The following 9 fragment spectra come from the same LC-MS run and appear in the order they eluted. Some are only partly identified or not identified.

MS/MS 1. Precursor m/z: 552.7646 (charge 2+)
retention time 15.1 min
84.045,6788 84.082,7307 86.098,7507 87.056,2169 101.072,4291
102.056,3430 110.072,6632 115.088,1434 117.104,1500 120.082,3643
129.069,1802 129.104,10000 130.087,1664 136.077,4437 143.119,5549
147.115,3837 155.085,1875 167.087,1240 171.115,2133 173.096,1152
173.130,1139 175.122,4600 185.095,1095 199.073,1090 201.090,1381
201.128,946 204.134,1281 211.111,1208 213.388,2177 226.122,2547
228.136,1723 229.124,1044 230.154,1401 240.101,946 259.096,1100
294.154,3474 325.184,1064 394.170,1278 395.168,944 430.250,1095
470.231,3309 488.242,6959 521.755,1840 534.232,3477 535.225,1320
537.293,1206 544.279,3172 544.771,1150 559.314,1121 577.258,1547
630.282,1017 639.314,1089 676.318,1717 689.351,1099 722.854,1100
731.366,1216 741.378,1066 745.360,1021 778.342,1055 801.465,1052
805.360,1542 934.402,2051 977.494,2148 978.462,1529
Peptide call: AVEEVDEEGK
Probability: 90%
Marked peaks:
84.045,6788[imm. E-H2O] 84.082,7307[imm. K-NH3] 86.098,7507[?] 87.056,2169[?] 101.072,4291[?]
102.056,3430[imm. E] 110.072,6632[?] 115.088,1434[?] 117.104,1500[?] 120.082,3643[?]
129.069,1802[?] 129.104,10000[y1-H2O+] 130.087,1664[y1-NH3+] 136.077,4437[?] 143.119,5549[a2+]
147.115,3837[y1+] 155.085,1875[?] 167.087,1240[?] 171.115,2133[b2+] 173.096,1152[?]
173.130,1139[?] 175.122,4600[?] 185.095,1095[?] 199.073,1090[?] 201.090,1381[?]
201.128,946[?] 204.134,1281[y2+] 211.111,1208[?] 213.388,2177[?] 226.122,2547[?]
228.136,1723[?] 229.124,1044[?] 230.154,1401[?] 240.101,946[?] 259.096,1100[?]
294.154,3474[?] 325.184,1064[?] 394.170,1278[y7-H2O++] 395.168,944[?] 430.250,1095[?]
470.231,3309[?] 488.242,6959[?] 521.755,1840[?] 534.232,3477[?] 535.225,1320[?]
537.293,1206[?] 544.279,3172[?] 544.771,1150[?] 559.314,1121[?] 577.258,1547[y5+]
630.282,1017[?] 639.314,1089[?] 676.318,1717[y6+] 689.351,1099[?] 722.854,1100[?]
731.366,1216[?] 741.378,1066[?] 745.360,1021[?] 778.342,1055[?] 801.465,1052[?]
805.360,1542[y7+] 934.402,2051[y8+] 977.494,2148[?] 978.462,1529[?]

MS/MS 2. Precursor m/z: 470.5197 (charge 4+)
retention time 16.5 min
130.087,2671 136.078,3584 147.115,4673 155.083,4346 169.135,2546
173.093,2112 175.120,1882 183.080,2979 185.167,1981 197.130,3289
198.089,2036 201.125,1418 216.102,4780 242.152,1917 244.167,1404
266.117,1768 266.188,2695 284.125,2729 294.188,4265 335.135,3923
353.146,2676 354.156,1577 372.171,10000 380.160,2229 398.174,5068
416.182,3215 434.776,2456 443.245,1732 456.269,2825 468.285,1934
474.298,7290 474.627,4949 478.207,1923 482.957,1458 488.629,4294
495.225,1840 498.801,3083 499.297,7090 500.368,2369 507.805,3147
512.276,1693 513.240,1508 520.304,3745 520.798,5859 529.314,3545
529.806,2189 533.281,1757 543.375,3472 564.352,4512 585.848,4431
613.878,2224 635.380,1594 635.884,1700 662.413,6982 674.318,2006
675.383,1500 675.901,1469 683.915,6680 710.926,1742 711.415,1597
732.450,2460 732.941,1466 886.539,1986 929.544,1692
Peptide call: EATNPPVIQEEKPK[+43.0058]KK
Probability: 15%
Runners-up: EATNPPVIQEEK[+43.0058]PKKK (confidence 10%); EATNPPVIQEEKPKK[+43.0058]K (confidence 10%)
Marked peaks for the leading candidate:
130.087,2671[y1-NH3+] 136.078,3584[?] 147.115,4673[y1+] 155.083,4346[?] 169.135,2546[?]
173.093,2112[a2+] 175.120,1882[?] 183.080,2979[b2-H2O+] 185.167,1981[?] 197.130,3289[?]
198.089,2036[?] 201.125,1418[?] 216.102,4780[?] 242.152,1917[?] 244.167,1404[?]
266.117,1768[?] 266.188,2695[?] 284.125,2729[b3-H2O+] 294.188,4265[?] 335.135,3923[?]
353.146,2676[?] 354.156,1577[?] 372.171,10000[?] 380.160,2229[?] 398.174,5068[b4-H2O+]
416.182,3215[b4+] 434.776,2456[?] 443.245,1732[?] 456.269,2825[y11+++] 468.285,1934[?]
474.298,7290[?] 474.627,4949[?] 478.207,1923[?] 482.957,1458[?] 488.629,4294[y12+++]
495.225,1840[b5-H2O+] 498.801,3083[?] 499.297,7090[?] 500.368,2369[?] 507.805,3147[?]
512.276,1693[?] 513.240,1508[b5+] 520.304,3745[y8-H2O++] 520.798,5859[y8-NH3++] 529.314,3545[y8++]
529.806,2189[?] 533.281,1757[?] 543.375,3472[y4+] 564.352,4512[?] 585.848,4431[y9++]
613.878,2224[?] 635.380,1594[y10++] 635.884,1700[y10++ isotope] 662.413,6982[?] 674.318,2006[?]
675.383,1500[y11-NH3++] 675.901,1469[?] 683.915,6680[y11++] 710.926,1742[?] 711.415,1597[?]
732.450,2460[y12++] 732.941,1466[?] 886.539,1986[?] 929.544,1692[y7+]

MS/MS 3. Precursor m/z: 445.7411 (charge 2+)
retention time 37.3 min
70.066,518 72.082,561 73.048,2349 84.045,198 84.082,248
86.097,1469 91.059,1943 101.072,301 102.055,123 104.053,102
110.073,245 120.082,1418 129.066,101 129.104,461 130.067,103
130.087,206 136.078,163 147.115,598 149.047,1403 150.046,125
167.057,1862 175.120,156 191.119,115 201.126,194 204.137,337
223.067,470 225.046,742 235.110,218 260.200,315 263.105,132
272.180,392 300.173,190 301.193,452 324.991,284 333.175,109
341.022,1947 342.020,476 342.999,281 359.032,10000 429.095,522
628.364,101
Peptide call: FDIDVPGK
Probability: 40%
Marked peaks:
70.066,518[imm. P] 72.082,561[imm. V] 73.048,2349[?] 84.045,198[?] 84.082,248[imm. K-NH3]
86.097,1469[imm. L/I] 91.059,1943[?] 101.072,301[?] 102.055,123[?] 104.053,102[?]
110.073,245[?] 120.082,1418[imm. F] 129.066,101[?] 129.104,461[y1-H2O+] 130.067,103[?]
130.087,206[y1-NH3+] 136.078,163[?] 147.115,598[y1+] 149.047,1403[?] 150.046,125[?]
167.057,1862[?] 175.120,156[?] 191.119,115[?] 201.126,194[?] 204.137,337[y2+]
223.067,470[?] 225.046,742[?] 235.110,218[a2+] 260.200,315[?] 263.105,132[b2+]
272.180,392[?] 300.173,190[?] 301.193,452[y3+] 324.991,284[?] 333.175,109[?]
341.022,1947[?] 342.020,476[?] 342.999,281[?] 359.032,10000[?] 429.095,522[?]
628.364,101[y6+]

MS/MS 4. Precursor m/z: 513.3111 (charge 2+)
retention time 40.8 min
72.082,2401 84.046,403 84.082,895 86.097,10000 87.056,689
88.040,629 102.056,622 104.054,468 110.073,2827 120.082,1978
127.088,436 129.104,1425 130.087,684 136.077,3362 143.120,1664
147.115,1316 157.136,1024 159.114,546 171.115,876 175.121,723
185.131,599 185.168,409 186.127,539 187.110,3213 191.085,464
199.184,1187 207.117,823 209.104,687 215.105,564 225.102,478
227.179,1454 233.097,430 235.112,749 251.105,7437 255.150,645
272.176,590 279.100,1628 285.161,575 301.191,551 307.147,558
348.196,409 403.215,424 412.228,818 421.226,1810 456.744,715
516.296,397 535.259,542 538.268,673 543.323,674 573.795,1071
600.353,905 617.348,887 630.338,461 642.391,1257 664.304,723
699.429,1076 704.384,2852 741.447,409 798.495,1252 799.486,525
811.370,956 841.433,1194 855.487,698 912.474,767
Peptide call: GLNVVLEGPK
Probability: 85%
Marked peaks:
72.082,2401[imm. V] 84.046,403[imm. E-H2O] 84.082,895[imm. K-NH3] 86.097,10000[imm. L/I] 87.056,689[imm. N]
88.040,629[?] 102.056,622[imm. E] 104.054,468[?] 110.073,2827[?] 120.082,1978[?]
127.088,436[?] 129.104,1425[y1-H2O+] 130.087,684[y1-NH3+] 136.077,3362[?] 143.120,1664[a2+]
147.115,1316[y1+] 157.136,1024[?] 159.114,546[?] 171.115,876[b2+] 175.121,723[?]
185.131,599[?] 185.168,409[?] 186.127,539[?] 187.110,3213[?] 191.085,464[?]
199.184,1187[?] 207.117,823[?] 209.104,687[?] 215.105,564[?] 225.102,478[?]
227.179,1454[?] 233.097,430[?] 235.112,749[?] 251.105,7437[?] 255.150,645[?]
272.176,590[?] 279.100,1628[?] 285.161,575[b3+] 301.191,551[y3+] 307.147,558[?]
348.196,409[?] 403.215,424[?] 412.228,818[y4-H2O+] 421.226,1810[?] 456.744,715[?]
516.296,397[?] 535.259,542[?] 538.268,673[?] 543.323,674[y5+] 573.795,1071[?]
600.353,905[?] 617.348,887[?] 630.338,461[?] 642.391,1257[y6+] 664.304,723[?]
699.429,1076[?] 704.384,2852[?] 741.447,409[?] 798.495,1252[?] 799.486,525[?]
811.370,956[?] 841.433,1194[?] 855.487,698[?] 912.474,767[?]

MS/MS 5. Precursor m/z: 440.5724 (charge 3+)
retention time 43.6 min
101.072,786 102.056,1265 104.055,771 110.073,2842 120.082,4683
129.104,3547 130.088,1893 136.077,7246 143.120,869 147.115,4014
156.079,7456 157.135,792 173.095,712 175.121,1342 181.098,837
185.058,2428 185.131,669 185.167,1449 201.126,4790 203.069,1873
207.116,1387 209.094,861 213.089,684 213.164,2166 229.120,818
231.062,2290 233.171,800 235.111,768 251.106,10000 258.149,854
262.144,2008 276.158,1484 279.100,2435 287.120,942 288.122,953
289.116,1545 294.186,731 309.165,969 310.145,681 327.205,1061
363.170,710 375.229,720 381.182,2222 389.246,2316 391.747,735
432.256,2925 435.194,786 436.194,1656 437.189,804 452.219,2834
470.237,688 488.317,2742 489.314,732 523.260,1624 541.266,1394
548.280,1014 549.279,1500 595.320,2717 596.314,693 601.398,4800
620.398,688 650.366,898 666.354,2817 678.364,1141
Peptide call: EPTAAALAYGLDK
Probability: 50%
Runners-up: EPTAAAIAYGLDK (confidence 50%)
Marked peaks for the leading candidate:
101.072,786[?] 102.056,1265[a1+] 104.055,771[?] 110.073,2842[?] 120.082,4683[?]
129.104,3547[y1-H2O+] 130.088,1893[y1-NH3+] 136.077,7246[imm. Y] 143.120,869[?] 147.115,4014[y1+]
156.079,7456[?] 157.135,792[?] 173.095,712[?] 175.121,1342[?] 181.098,837[?]
185.058,2428[?] 185.131,669[?] 185.167,1449[?] 201.126,4790[?] 203.069,1873[?]
207.116,1387[?] 209.094,861[b2-H2O+] 213.089,684[?] 213.164,2166[?] 229.120,818[?]
231.062,2290[?] 233.171,800[?] 235.111,768[?] 251.106,10000[?] 258.149,854[?]
262.144,2008[y2+] 276.158,1484[?] 279.100,2435[?] 287.120,942[?] 288.122,953[?]
289.116,1545[?] 294.186,731[?] 309.165,969[?] 310.145,681[b3-H2O+] 327.205,1061[int(AAAL)]
363.170,710[?] 375.229,720[y3+] 381.182,2222[b4-H2O+] 389.246,2316[?] 391.747,735[?]
432.256,2925[y4+] 435.194,786[?] 436.194,1656[?] 437.189,804[?] 452.219,2834[b5-H2O+]
470.237,688[b5+] 488.317,2742[?] 489.314,732[?] 523.260,1624[b6-H2O+] 541.266,1394[b6+]
548.280,1014[?] 549.279,1500[?] 595.320,2717[y5+] 596.314,693[?] 601.398,4800[?]
620.398,688[?] 650.366,898[?] 666.354,2817[y6+] 678.364,1141[?]

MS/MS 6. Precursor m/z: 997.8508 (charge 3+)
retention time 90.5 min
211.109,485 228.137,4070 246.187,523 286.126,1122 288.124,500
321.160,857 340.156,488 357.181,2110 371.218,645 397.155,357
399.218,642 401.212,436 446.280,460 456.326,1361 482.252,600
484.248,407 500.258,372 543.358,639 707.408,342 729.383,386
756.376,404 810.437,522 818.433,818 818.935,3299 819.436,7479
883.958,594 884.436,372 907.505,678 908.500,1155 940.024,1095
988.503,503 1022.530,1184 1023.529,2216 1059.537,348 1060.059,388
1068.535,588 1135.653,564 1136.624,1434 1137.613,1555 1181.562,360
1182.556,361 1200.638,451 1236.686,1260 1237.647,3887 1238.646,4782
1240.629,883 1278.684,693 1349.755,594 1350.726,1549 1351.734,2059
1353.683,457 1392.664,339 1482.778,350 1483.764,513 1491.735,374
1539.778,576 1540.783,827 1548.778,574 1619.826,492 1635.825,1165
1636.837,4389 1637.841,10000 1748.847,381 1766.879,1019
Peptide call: TAFSANPANPAILSEASAPIPHDGNLYPR
Probability: 40%
Runners-up: LGDSHDLQRFLSDFRDLMSWINGIR (confidence 20%)
Marked peaks for the leading candidate:
211.109,485[?] 228.137,4070[?] 246.187,523[?] 286.126,1122[?] 288.124,500[?]
321.160,857[?] 340.156,488[?] 357.181,2110[?] 371.218,645[?] 397.155,357[?]
399.218,642[?] 401.212,436[?] 446.280,460[?] 456.326,1361[?] 482.252,600[?]
484.248,407[?] 500.258,372[?] 543.358,639[?] 707.408,342[?] 729.383,386[?]
756.376,404[?] 810.437,522[?] 818.433,818[?] 818.935,3299[y15++] 819.436,7479[?]
883.958,594[?] 884.436,372[?] 907.505,678[?] 908.500,1155[?] 940.024,1095[?]
988.503,503[?] 1022.530,1184[?] 1023.529,2216[?] 1059.537,348[?] 1060.059,388[?]
1068.535,588[y9+] 1135.653,564[?] 1136.624,1434[?] 1137.613,1555[?] 1181.562,360[?]
1182.556,361[?] 1200.638,451[y23++] 1236.686,1260[?] 1237.647,3887[?] 1238.646,4782[?]
1240.629,883[?] 1278.684,693[y11+] 1349.755,594[?] 1350.726,1549[?] 1351.734,2059[?]
1353.683,457[?] 1392.664,339[?] 1482.778,350[?] 1483.764,513[?] 1491.735,374[?]
1539.778,576[?] 1540.783,827[?] 1548.778,574[?] 1619.826,492[y15-NH3+] 1635.825,1165[?]
1636.837,4389[y15+] 1637.841,10000[?] 1748.847,381[?] 1766.879,1019[?]

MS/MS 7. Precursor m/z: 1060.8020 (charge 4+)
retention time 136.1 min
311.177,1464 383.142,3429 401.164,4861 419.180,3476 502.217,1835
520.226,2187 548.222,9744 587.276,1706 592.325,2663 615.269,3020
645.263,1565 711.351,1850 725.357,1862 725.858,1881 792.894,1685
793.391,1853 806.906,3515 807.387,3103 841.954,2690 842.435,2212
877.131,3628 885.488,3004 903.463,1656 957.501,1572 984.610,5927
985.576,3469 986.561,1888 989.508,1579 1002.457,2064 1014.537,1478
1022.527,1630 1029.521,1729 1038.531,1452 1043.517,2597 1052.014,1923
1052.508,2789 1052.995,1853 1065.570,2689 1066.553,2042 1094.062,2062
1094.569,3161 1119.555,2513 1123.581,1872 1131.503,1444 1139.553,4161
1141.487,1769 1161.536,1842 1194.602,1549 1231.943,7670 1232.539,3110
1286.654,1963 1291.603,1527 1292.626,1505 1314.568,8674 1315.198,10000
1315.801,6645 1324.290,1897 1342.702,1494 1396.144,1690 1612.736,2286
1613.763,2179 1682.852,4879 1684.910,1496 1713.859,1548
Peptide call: C[+39.9949]KFEPPLFHPNVYPSGTVC[+57.0215]LSILEEDKDWRPAITIK
Probability: 40%
Marked peaks:
311.177,1464[?] 383.142,3429[?] 401.164,4861[b3-H2O+] 419.180,3476[b3+] 502.217,1835[int(EEDK)]
520.226,2187[a4+] 548.222,9744[b4+] 587.276,1706[?] 592.325,2663[int(PPLFH)] 615.269,3020[?]
645.263,1565[b5+] 711.351,1850[?] 725.357,1862[b12++] 725.858,1881[b12++ isotope] 792.894,1685[?]
793.391,1853[?] 806.906,3515[?] 807.387,3103[?] 841.954,2690[?] 842.435,2212[?]
877.131,3628[?] 885.488,3004[?] 903.463,1656[?] 957.501,1572[?] 984.610,5927[y8+]
985.576,3469[?] 986.561,1888[?] 989.508,1579[?] 1002.457,2064[b8+] 1014.537,1478[?]
1022.527,1630[?] 1029.521,1729[?] 1038.531,1452[?] 1043.517,2597[?] 1052.014,1923[?]
1052.508,2789[?] 1052.995,1853[?] 1065.570,2689[?] 1066.553,2042[?] 1094.062,2062[y18++]
1094.569,3161[y18++ isotope] 1119.555,2513[?] 1123.581,1872[?] 1131.503,1444[?] 1139.553,4161[b9+]
1141.487,1769[?] 1161.536,1842[?] 1194.602,1549[?] 1231.943,7670[?] 1232.539,3110[?]
1286.654,1963[?] 1291.603,1527[?] 1292.626,1505[?] 1314.568,8674[?] 1315.198,10000[?]
1315.801,6645[?] 1324.290,1897[?] 1342.702,1494[?] 1396.144,1690[?] 1612.736,2286[b13+]
1613.763,2179[?] 1682.852,4879[?] 1684.910,1496[?] 1713.859,1548[?]

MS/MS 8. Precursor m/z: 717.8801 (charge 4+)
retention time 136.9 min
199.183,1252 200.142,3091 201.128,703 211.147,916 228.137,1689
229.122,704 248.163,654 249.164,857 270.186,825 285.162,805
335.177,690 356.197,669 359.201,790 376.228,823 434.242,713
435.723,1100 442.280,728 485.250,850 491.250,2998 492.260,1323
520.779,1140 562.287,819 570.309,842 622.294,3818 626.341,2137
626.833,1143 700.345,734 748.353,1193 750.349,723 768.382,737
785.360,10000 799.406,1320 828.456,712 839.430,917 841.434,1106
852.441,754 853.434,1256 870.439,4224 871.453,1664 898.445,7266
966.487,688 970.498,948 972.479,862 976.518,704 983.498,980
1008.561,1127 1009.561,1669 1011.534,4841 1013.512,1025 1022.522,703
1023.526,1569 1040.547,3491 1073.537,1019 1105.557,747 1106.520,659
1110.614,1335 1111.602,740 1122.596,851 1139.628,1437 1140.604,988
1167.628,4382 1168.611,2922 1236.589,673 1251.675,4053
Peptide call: unknown

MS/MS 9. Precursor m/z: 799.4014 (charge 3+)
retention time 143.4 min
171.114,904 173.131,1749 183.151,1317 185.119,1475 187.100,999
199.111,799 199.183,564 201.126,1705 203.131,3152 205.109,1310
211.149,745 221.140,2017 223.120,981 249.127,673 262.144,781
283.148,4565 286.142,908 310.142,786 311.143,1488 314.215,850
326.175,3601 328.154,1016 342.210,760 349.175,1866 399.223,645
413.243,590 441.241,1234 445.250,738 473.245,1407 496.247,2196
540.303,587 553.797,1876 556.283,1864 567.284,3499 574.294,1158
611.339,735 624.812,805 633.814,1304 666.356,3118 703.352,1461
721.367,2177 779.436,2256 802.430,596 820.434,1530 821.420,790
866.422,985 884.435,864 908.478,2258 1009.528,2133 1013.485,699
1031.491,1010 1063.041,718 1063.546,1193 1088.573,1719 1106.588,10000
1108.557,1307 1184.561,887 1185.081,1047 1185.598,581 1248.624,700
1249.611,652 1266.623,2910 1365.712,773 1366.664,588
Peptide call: FYPLDFTFVC[+57.0215]PTEIVAFSDK
Probability: 99%
Marked peaks:
171.114,904[int(VA)] 173.131,1749[?] 183.151,1317[int(PL-CO)] 185.119,1475[?] 187.100,999[?]
199.111,799[int(PT)] 199.183,564[?] 201.126,1705[?] 203.131,3152[?] 205.109,1310[?]
211.149,745[int(PL)] 221.140,2017[?] 223.120,981[?] 249.127,673[int(FT)] 262.144,781[y2+]
283.148,4565[a2+] 286.142,908[?] 310.142,786[int(PTE-H2O)] 311.143,1488[b2+] 314.215,850[?]
326.175,3601[int(PLD)] 328.154,1016[int(PTE)] 342.210,760[?] 349.175,1866[y3+] 399.223,645[?]
413.243,590[int(EIVA)] 441.241,1234[int(PTEI)] 445.250,738[?] 473.245,1407[int(PLDF)] 496.247,2196[y4+]
540.303,587[?] 553.797,1876[y10++] 556.283,1864[?] 567.284,3499[y5+] 574.294,1158[int(PLDFT)]
611.339,735[?] 624.812,805[y11-H2O++] 633.814,1304[y11++] 666.356,3118[y6+] 703.352,1461[?]
721.367,2177[int(PLDFTF)] 779.436,2256[y7+] 802.430,596[?] 820.434,1530[?] 821.420,790[?]
866.422,985[b7-H2O+] 884.435,864[b7+] 908.478,2258[y8+] 1009.528,2133[y9+] 1013.485,699[b8-H2O+]
1031.491,1010[b8+] 1063.041,718[?] 1063.546,1193[?] 1088.573,1719[y10-H2O+] 1106.588,10000[y10+]
1108.557,1307[?] 1184.561,887[?] 1185.081,1047[?] 1185.598,581[?] 1248.624,700[y11-H2O+]
1249.611,652[y11-NH3+] 1266.623,2910[y11+] 1365.712,773[?] 1366.664,588[?]

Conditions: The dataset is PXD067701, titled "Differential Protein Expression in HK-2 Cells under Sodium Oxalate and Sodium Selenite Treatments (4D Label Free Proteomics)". Material from Homo sapiens was analysed. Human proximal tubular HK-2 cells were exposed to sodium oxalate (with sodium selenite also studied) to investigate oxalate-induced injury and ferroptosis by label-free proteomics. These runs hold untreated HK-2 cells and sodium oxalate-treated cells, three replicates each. Sample details: strain: HK-2; material: cells; treatment: sodium oxalate. The enzyme used for digestion was trypsin. Acquisition: HCD on Q Exactive.